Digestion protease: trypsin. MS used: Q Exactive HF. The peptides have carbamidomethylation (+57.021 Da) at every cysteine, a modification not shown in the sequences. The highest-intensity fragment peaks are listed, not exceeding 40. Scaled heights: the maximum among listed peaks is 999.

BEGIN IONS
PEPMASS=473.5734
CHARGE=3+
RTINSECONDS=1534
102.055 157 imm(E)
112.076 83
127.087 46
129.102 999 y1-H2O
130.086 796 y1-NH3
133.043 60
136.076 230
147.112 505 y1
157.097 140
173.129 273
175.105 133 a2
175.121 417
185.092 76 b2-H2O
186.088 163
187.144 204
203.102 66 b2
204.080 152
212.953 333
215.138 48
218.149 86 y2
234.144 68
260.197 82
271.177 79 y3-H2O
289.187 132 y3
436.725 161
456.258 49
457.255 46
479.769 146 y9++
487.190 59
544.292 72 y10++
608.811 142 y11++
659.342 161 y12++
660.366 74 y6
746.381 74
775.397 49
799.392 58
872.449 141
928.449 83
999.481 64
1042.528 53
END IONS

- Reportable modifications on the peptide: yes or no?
  Nope.

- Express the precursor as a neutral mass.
  Take the m/z, subtract 1.00728, multiply what remains by 3, and you get 1417.698 Da.

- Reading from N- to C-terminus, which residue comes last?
  Lysine, symbol K.

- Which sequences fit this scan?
  TTEEARAELEAAK
Est. probability: 0.90

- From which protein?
  Glucose-6-phosphate isomerase (DPMN_173383, A0A9D4E2K9), residues 446 to 458.

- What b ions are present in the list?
  b2.

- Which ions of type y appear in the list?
  y1, y2, y3, y6, y9, y10, y11 and y12.